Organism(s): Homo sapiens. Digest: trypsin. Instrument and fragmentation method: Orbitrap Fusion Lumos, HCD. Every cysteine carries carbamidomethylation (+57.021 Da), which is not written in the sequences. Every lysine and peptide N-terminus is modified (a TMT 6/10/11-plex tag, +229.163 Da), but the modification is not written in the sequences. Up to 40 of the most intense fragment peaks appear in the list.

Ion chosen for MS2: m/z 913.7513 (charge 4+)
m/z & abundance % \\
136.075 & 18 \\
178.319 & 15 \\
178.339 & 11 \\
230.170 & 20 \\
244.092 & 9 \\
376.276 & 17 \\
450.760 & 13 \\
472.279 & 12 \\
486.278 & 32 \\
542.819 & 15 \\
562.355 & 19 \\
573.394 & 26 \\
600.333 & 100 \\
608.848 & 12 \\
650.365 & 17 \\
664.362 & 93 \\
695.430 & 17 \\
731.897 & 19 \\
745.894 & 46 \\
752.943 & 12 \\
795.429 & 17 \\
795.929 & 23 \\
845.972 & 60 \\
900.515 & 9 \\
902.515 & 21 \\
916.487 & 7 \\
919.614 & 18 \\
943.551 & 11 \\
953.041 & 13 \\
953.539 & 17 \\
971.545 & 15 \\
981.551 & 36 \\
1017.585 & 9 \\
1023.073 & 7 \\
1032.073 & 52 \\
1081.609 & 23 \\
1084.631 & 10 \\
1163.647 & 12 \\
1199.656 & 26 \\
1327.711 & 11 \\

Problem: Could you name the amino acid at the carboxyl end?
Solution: Lysine (K).

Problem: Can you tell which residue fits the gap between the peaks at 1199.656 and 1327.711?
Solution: Here the gap is 128.055, a match for glutamine (Q) with its residue mass of 128.059.

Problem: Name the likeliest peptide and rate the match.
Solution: RAEISNAIDQYVTGTIGEDEDLIKWK 0.99

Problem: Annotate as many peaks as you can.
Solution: 136.075 is Y immonium, 230.170 is cleaved tag, 244.092 is internal DQ, 376.276 is y1, 450.760 is b6^2+, 486.278 is b7^2+, 542.819 is b8^2+, 562.355 is y2, 573.394 is y5^2+, 600.333 is b9^2+, 664.362 is b10^2+, 695.430 is y7^2+, 745.894 is b11^2+, 752.943 is y8^2+, 795.429 is b12^2+, 795.929 is b12^2+ iso1, 845.972 is y10^2+, 900.515 is b6, 902.515 is y11^2+, 919.614 is y3, 943.551 is a7, 953.041 is y12^2+, 953.539 is b7-18, 971.545 is b7, 981.551 is y13^2+, 1023.073 is y14-18^2+, 1032.073 is y14^2+, 1081.609 is y15^2+, 1084.631 is b8, 1199.656 is b9, 1327.711 is b10

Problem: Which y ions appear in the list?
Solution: y1, y2, y3, y5, y7, y8, y10, y11, y12, y13, y14 and y15.

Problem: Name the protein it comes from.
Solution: Bifunctional purine biosynthesis protein ATIC (ATIC, P31939), residues 484 to 509.

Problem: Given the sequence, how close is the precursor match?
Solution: The computed m/z is 913.7514; the error is therefore -0.1 ppm.

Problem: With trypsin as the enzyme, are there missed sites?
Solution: Yes; the enzyme missed 2, after R1 and K24.